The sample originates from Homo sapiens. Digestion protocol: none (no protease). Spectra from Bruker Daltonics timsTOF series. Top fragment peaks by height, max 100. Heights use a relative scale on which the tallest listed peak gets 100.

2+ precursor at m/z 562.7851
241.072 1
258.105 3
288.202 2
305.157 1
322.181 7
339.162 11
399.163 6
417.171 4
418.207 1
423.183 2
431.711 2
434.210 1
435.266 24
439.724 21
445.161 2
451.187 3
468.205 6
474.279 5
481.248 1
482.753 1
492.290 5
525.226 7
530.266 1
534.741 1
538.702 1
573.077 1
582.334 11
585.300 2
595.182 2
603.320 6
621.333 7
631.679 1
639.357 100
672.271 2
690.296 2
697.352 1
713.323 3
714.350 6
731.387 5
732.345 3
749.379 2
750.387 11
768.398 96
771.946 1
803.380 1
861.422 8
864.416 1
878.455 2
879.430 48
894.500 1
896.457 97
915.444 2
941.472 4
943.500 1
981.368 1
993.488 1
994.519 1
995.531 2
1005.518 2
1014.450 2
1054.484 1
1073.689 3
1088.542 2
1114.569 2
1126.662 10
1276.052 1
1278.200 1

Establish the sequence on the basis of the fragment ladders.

The precursor sits at m/z 562.7851 with charge 2+, so the neutral mass is 1123.556 Da.

y fragments, read from the C-terminus, starting with one water and one proton (19.018):
y2 322.181: +303.163 = possibly F + R (order not shown)
y3 435.266: +113.085 = L/I
y4 582.334: +147.068 = F
y5 639.357: +57.023 = G
y6 768.398: +129.041 = E
y7 896.457: +128.059 = Q
y8 995.531: +99.074 = V
Taking the last y ion from MH+ leaves 129.03 = E

b-ion ladder, read starting at the N-terminus, from a single proton (1.007):
b 690.296: +689.289 = an unread stretch
b 803.380: +113.084 = L/I
Gap from the last b ion to MH+ - H2O: 303.17 = possibly F + R (order not shown)

Result: EVQEGFL<303.163>, incomplete where a mass is shown. L stands for leucine or isoleucine, which have the same mass.

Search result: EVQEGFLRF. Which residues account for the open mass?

RF weighs 303.170, for the gap of 303.163.
Peptide mass: 1123.566 Da (calculated).

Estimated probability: 99%
Peak labels: [(258.11, "internal QE"), (305.16, "y2-NH3"), (322.18, "y2"), (339.16, "b3-H2O"), (435.27, "y3"), (439.72, "y7-H2O(2+)"), (468.21, "b4-H2O"), (474.28, "internal GFLR"), (525.23, "b5-H2O"), (582.33, "y4"), (639.36, "y5"), (690.30, "b6"), (750.39, "y6-H2O"), (768.40, "y6"), (803.38, "b7"), (878.46, "y7-H2O"), (879.43, "y7-NH3"), (896.46, "y7"), (941.47, "b8-H2O"), (995.53, "y8")]